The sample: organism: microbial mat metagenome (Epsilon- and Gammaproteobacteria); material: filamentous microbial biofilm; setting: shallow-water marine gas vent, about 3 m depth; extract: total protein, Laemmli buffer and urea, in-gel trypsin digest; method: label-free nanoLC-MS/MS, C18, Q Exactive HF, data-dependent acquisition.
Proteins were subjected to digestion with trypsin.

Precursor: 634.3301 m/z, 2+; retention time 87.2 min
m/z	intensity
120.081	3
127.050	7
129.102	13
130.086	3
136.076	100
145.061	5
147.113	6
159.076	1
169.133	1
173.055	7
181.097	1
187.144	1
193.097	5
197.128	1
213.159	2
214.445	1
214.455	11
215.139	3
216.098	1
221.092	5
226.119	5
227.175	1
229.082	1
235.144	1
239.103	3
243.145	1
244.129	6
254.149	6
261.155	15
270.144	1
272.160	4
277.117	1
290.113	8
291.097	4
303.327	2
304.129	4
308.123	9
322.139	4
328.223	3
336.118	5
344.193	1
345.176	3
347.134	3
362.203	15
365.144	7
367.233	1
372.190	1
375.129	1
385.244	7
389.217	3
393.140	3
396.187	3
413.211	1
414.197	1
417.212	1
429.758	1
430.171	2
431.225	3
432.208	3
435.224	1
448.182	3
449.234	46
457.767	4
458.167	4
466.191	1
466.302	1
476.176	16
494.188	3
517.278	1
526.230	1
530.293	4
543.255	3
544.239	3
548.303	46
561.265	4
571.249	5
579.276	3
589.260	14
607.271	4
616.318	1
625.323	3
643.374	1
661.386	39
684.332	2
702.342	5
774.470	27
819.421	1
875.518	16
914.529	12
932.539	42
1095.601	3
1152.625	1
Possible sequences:
- N[Deamidated]GYGTLIVSTNK 99%
Modified residues: deamidation on N1; Calculated mass: 1266.6456 Da; Precursor error: +0.1 ppm; Explained intensity: 85%; Observed mass: 1266.646 Da; Residues the ladder does not order: none
Identified fragments: 129.10 y(1)-H2O; 130.09 y(1)-NH3; 136.08 Y immonium; 145.06 a(2); 147.11 y(1); 159.08 internal-GT; 173.06 b(2); 187.14 internal-TL-CO; 193.10 internal-GY-CO; 197.13 internal-TL-H2O; 213.16 internal-IV; 215.14 internal-TL; 216.10 internal-TN; 221.09 internal-GY; 227.18 internal-LI; 243.15 y(2)-H2O; 244.13 y(2)-NH3; 254.15 internal-GTL-H2O; 261.16 y(2); 272.16 internal-GTL; 304.13 internal-YGT-H2O; 308.12 a(3); 322.14 internal-YGT; 328.22 internal-TLI; 336.12 b(3); 344.19 y(3)-H2O; 345.18 y(3)-NH3; 362.20 y(3); 365.14 a(4); 375.13 b(4)-H2O; 385.24 internal-GTLI; 393.14 b(4); 431.23 y(4)-H2O; 432.21 y(4)-NH3; 435.22 internal-YGTL; 449.23 y(4); 457.77 y(9)-H2O++; 466.19 a(5); 476.18 b(5)-H2O; 494.19 b(5); 530.29 y(5)-H2O; 548.30 y(5); 579.28 a(6); 589.26 b(6)-H2O; 607.27 b(6); 625.32 p-H2O++; 643.37 y(6)-H2O; 661.39 y(6); 702.34 b(7)-H2O; 774.47 y(7); 819.42 b(8); 875.52 y(8); 914.53 y(9)-H2O; 932.54 y(9); 1095.60 y(10); 1152.63 y(11)